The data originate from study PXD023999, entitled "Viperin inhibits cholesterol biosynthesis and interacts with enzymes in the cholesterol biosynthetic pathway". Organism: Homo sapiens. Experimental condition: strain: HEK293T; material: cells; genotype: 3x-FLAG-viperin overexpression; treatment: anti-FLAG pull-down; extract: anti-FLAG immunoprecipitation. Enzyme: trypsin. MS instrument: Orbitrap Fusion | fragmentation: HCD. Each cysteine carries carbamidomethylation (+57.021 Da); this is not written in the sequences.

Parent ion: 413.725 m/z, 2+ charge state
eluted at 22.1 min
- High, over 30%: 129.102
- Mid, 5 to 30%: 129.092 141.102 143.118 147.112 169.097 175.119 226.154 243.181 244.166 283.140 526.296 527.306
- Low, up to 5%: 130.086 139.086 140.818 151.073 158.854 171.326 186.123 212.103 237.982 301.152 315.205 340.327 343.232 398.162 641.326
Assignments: 129.102 = y1-H2O, 526.296 = y5, 244.166 = y2, 283.140 = b3-H2O, 226.154 = y2-H2O, 169.097 = b2-NH3, 147.112 = y1, 315.205 = y3, 186.123 = b2, 641.326 = y6, 301.152 = b3, 130.086 = y1-NH3
Best candidate: GKDPNAPK - 0.99
Modifications: none | Explained intensity: 73% | Bond coverage: 5 of 7 | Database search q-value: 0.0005 | Source protein: FACT complex subunit SSRP1 (SSRP1, Q08945) | Species: Homo sapiens | Order not fixed by the main ion series: G1-K2, P4-N5